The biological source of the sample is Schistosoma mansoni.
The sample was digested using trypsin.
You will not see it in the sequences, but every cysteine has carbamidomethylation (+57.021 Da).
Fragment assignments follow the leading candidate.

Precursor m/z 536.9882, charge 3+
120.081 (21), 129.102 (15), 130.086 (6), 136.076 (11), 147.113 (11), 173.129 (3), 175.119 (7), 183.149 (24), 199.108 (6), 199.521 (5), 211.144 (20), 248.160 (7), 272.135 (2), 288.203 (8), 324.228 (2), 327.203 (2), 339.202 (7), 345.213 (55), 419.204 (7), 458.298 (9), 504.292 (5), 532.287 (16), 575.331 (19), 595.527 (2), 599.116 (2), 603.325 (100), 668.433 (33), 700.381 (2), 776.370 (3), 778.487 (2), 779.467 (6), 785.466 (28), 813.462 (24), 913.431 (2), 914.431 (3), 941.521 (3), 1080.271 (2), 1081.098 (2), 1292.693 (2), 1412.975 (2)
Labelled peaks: 147.113 y1, 248.160 y2, 345.213 y3, 458.298 y4, 668.433 y6, 272.135 b2, 419.204 b3, 532.287 b4, 603.325 b5, 700.381 b6, 813.462 b7, 941.521 b8, 129.102 y1-H2O, 130.086 y1-NH3, 327.203 y3-H2O, 778.487 y7-H2O, 779.467 y7-NH3, 504.292 a4, 575.331 a5, 785.466 a7, 183.149 int. PI-CO, 199.108 int. PT, 211.144 int. PI, 324.228 int. PII, 339.202 int. PIQ, 120.081 immonium F
Candidate sequences:
1. RDFIAPIQPIIPTK (0.99)
Modified residues: none; Chemical formula: C76H125N19O19; Calculated monoisotopic mass: 1607.9399 Da; Precursor mass error: +1.8 ppm; Explained intensity: 89%; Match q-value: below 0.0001; Precursor neutral mass: 1607.943 Da; Residues whose order the peaks leave open: R1-D2, P9-I10